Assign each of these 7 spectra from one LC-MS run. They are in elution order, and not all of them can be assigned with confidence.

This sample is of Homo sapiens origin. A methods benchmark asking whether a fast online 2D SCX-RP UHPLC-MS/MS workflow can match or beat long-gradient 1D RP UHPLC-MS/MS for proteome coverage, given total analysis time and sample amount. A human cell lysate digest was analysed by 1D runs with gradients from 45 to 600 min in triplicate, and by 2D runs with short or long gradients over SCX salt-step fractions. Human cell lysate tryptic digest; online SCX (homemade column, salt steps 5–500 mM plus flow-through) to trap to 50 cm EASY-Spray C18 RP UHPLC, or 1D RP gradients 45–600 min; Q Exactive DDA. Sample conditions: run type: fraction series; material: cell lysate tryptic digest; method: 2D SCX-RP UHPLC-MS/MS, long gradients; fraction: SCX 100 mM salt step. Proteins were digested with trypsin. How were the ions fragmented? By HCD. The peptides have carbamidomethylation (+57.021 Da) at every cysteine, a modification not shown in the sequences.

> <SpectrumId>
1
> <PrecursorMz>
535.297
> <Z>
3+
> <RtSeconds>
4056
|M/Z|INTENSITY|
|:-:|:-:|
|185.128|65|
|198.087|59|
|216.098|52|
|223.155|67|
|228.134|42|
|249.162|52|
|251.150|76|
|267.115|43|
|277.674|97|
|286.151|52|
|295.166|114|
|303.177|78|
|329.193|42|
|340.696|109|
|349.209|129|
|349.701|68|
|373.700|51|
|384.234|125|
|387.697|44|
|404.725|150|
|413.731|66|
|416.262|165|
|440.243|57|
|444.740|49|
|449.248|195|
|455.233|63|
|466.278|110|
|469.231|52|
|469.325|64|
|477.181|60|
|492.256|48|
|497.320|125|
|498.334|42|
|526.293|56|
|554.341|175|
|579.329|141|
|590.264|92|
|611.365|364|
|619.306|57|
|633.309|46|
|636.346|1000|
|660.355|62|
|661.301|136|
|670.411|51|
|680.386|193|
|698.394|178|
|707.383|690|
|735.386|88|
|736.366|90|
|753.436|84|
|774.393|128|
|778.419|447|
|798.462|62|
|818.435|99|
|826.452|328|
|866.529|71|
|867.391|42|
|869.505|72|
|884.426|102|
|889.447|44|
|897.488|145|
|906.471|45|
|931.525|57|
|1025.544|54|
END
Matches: {"RINLGGSQAAGYLQR": "secure, 99%"}
Cleavages seen: 11 of 14
Ions assigned: 198.087 is int SQ-H2O; 216.098 is int SQ; 228.134 is int IN; 249.162 is b4(2+); 277.674 is b5(2+); 286.151 is y2-NH3; 303.177 is y2; 340.696 is b7-H2O(2+); 349.701 is b7(2+); 384.234 is b3; 404.725 is b8-H2O(2+); 413.731 is b8(2+); 416.262 is y3; 440.243 is b9-H2O(2+); 449.248 is b9(2+); 469.325 is a4; 497.320 is b4; 554.341 is b5; 579.329 is y4; 611.365 is b6; 636.346 is y5; 680.386 is b7-H2O; 698.394 is b7; 707.383 is y6; 778.419 is y7; 798.462 is a8; 826.452 is b8; 889.447 is y8-NH3; 897.488 is b9; 906.471 is y8; 1025.544 is b11

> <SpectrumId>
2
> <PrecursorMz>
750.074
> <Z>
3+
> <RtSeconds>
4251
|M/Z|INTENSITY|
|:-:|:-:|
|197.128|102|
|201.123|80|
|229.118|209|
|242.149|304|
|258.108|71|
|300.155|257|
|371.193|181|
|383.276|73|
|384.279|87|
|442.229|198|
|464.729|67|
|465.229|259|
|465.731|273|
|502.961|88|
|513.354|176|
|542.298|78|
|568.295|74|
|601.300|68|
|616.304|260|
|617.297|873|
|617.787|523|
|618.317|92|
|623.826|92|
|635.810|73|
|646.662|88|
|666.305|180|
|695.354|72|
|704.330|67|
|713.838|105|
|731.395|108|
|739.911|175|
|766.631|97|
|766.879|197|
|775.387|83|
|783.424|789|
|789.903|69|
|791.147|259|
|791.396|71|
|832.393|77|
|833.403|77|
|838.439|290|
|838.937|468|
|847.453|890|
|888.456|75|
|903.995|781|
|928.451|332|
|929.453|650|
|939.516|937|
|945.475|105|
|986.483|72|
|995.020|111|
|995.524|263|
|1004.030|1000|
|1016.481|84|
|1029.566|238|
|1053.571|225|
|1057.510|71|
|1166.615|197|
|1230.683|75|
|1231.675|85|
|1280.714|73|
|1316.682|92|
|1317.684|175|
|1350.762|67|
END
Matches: {"AAVEALQSQALHATSQ[+0.9840]QPLRK": "uncertain, 50%", "AAVEALQSQALHATSQQ[+0.9840]PLRK": "uncertain, 50%"}
The peaks do not settle the modification site.
Ions assigned, assuming the first: 201.123 is int VE-CO; 229.118 is int VE; 242.149 is b3; 258.108 is int Q[+0.9840]Q; 300.155 is int AVE; 371.193 is b4; 442.229 is b5; 513.354 is y4; 731.395 is y13-NH3(2+); 739.911 is y13(2+); 783.424 is y14(2+); 838.439 is y15-H2O(2+); 838.937 is y15-NH3(2+); 847.453 is y15(2+); 903.995 is y16(2+); 939.516 is y17(2+); 995.020 is y18-H2O(2+); 995.524 is y18-NH3(2+); 1004.030 is y18(2+); 1029.566 is y9; 1053.571 is y19(2+); 1166.615 is y10; 1350.762 is y12

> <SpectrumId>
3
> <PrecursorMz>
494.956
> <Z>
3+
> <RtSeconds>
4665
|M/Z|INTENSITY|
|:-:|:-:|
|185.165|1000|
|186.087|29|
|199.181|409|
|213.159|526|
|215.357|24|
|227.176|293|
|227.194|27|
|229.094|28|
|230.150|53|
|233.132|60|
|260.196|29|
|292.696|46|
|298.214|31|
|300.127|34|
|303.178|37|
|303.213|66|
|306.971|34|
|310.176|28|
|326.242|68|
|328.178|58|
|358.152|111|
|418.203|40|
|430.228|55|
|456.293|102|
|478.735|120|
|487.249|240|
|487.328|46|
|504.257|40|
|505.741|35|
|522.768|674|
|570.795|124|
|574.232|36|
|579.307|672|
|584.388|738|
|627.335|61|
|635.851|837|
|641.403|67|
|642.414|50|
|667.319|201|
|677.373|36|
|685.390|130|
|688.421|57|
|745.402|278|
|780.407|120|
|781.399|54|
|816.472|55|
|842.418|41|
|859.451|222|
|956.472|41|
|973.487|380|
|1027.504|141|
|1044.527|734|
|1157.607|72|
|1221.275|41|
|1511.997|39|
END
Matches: {"LVILANN[+0.9840]CPALRK": "secure, 99%"}
Cleavages seen: 9 of 12
Ions assigned: 185.165 is a2; 186.087 is int AN; 199.181 is int IL-CO; 213.159 is b2; 227.176 is int IL; 292.696 is y5(2+); 298.214 is int ILA; 303.213 is y2; 326.242 is b3; 430.228 is y7(2+); 478.735 is y8-NH3(2+); 487.249 is y8(2+); 487.328 is y4; 522.768 is y9(2+); 570.795 is y10-NH3(2+); 579.307 is y10(2+); 584.388 is y5; 627.335 is y11-NH3(2+); 635.851 is y11(2+); 685.390 is y12(2+); 842.418 is y7-NH3; 859.451 is y7; 956.472 is y8-NH3; 973.487 is y8; 1027.504 is y9-NH3; 1044.527 is y9; 1157.607 is y10

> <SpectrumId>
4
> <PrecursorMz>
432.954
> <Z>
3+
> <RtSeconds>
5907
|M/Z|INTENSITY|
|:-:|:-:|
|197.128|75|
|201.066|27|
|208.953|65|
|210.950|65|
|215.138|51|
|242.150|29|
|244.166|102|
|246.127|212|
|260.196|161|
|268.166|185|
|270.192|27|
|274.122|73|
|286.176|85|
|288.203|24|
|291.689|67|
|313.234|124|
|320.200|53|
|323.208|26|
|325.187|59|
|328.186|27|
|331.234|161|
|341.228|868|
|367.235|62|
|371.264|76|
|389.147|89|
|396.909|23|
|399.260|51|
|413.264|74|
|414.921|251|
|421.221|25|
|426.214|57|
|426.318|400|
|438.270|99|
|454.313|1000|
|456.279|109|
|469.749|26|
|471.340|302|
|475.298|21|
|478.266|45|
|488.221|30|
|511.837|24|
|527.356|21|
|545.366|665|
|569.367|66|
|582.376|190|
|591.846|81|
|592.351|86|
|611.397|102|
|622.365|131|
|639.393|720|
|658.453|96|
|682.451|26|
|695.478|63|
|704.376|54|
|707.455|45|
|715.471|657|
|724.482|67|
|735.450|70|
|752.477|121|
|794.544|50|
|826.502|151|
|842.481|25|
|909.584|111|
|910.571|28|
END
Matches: {"RIAIQGIITAIK": "secure, 99%"}
Cleavages seen: 8 of 11
Ions assigned: 197.128 is int IT-H2O; 215.138 is int IT; 242.150 is int IQ; 260.196 is y2; 268.166 is int ITA-H2O; 270.192 is b2; 286.176 is int ITA; 291.689 is b5(2+); 313.234 is a3; 320.200 is b6(2+); 331.234 is y3; 341.228 is b3; 399.260 is int IITA; 413.264 is y8-H2O(2+); 426.318 is a4; 454.313 is b4; 475.298 is b9-NH3(2+); 527.356 is y5-H2O; 545.366 is y5; 582.376 is b5; 611.397 is a6; 622.365 is b6-NH3; 639.393 is b6; 658.453 is y6; 715.471 is y7; 724.482 is a7; 735.450 is b7-NH3; 752.477 is b7; 826.502 is y8-NH3

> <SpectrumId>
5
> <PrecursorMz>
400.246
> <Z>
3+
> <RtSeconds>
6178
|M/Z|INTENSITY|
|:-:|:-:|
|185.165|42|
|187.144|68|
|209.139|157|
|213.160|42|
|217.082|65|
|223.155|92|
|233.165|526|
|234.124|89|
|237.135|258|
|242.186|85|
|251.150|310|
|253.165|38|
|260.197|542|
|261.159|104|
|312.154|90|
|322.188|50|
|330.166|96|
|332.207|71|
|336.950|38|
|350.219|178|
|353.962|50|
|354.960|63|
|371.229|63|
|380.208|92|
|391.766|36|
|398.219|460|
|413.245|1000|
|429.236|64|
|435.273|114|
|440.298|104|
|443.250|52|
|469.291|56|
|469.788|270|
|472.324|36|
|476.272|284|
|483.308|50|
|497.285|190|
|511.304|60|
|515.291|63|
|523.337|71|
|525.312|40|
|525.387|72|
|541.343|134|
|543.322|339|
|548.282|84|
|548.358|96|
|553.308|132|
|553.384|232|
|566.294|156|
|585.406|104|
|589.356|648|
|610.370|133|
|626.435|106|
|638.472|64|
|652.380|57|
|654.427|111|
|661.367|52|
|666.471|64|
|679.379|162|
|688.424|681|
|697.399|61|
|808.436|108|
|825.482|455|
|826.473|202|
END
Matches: {"IFLHVLSELK": "secure, 99%"}
Cleavages seen: 7 of 9
Ions assigned: 185.165 is int VL-CO; 209.139 is int HV-CO; 213.160 is int VL; 217.082 is int SE; 223.155 is int LH-CO; 233.165 is a2; 237.135 is int HV; 242.186 is y2-H2O; 251.150 is int LH; 260.197 is y2; 261.159 is b2; 312.154 is int LSE-H2O; 330.166 is int LSE; 350.219 is int LHV; 371.229 is y3-H2O; 398.219 is int FLH; 413.245 is y7(2+); 429.236 is int VLSE; 443.250 is int LSEL; 469.788 is y8(2+); 476.272 is y4; 483.308 is a4; 497.285 is int FLHV; 511.304 is b4; 543.322 is y9(2+); 589.356 is y5; 610.370 is b5; 688.424 is y6; 825.482 is y7

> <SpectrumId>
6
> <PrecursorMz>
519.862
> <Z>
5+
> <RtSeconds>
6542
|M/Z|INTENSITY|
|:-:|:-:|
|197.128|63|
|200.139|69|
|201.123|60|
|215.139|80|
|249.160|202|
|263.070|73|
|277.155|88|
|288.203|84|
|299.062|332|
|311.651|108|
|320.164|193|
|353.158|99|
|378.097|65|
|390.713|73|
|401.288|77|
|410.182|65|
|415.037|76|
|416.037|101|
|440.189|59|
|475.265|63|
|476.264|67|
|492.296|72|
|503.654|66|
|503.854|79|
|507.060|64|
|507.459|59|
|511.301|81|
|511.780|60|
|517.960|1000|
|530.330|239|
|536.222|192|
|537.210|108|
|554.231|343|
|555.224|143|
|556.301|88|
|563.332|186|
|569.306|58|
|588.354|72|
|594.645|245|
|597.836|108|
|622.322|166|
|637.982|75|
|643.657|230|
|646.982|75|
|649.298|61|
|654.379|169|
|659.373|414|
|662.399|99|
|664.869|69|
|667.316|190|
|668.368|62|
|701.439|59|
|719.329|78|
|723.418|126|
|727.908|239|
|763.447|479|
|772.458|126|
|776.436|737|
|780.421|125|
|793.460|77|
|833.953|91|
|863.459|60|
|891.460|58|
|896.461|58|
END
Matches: {"TNHSNIM[+15.9949]DDPFIREHIEELLR": "secure, 99%"}
Cleavages seen: 15 of 20
Ions assigned: 263.070 is int M[+15.9949]D; 288.203 is y2; 353.158 is b3; 378.097 is int M[+15.9949]DD; 401.288 is y3; 440.189 is b4; 507.060 is precursor-CH4SO(5+); 517.960 is y12(3+); 530.330 is y4; 536.222 is b5-H2O; 537.210 is b5-NH3; 554.231 is b5; 556.301 is y13(3+); 594.645 is y14(3+); 597.836 is y9(2+); 643.657 is y15(3+); 654.379 is y10(2+); 659.373 is y5; 667.316 is b6; 727.908 is y11(2+); 772.458 is y6; 776.436 is y12(2+); 780.421 is int PFIREH; 833.953 is y13(2+); 891.460 is y14(2+)

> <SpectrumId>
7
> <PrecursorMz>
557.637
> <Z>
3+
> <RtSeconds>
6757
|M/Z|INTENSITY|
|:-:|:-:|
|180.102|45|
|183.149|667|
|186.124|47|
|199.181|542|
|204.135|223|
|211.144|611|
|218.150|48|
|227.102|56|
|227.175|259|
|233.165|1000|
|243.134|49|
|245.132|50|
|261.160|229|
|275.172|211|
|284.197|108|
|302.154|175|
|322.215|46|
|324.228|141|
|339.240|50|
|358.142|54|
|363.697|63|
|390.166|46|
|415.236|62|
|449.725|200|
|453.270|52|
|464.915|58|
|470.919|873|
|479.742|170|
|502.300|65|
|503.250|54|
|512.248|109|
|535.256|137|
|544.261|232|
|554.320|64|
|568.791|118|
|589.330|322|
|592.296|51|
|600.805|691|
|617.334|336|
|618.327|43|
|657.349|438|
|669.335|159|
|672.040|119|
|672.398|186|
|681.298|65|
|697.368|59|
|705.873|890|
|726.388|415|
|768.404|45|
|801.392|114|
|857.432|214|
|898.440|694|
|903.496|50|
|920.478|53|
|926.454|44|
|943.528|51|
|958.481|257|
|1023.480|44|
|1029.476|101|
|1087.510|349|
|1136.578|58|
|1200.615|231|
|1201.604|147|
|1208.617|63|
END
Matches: {"LFPLIQ[+0.9840]TMHSNLAGK": "secure, 99%"}
Cleavages seen: 11 of 14
Ions assigned: 183.149 is int PL-CO; 186.124 is y2-H2O; 199.181 is int LI-CO; 204.135 is y2; 211.144 is int PL; 227.175 is int LI; 233.165 is a2; 243.134 is int IQ[+0.9840]; 261.160 is b2; 275.172 is y3; 324.228 is int PLI; 363.697 is y7(2+); 453.270 is int PLIQ[+0.9840]; 470.919 is y13(3+); 479.742 is y9(2+); 502.300 is y5; 535.256 is y10-H2O(2+); 544.261 is y10(2+); 554.320 is int PLIQ[+0.9840]T; 589.330 is y6; 592.296 is y11-NH3(2+); 600.805 is y11(2+); 657.349 is y12(2+); 697.368 is y13-NH3(2+); 705.873 is y13(2+); 726.388 is y7; 857.432 is y8; 958.481 is y9; 1087.510 is y10; 1200.615 is y11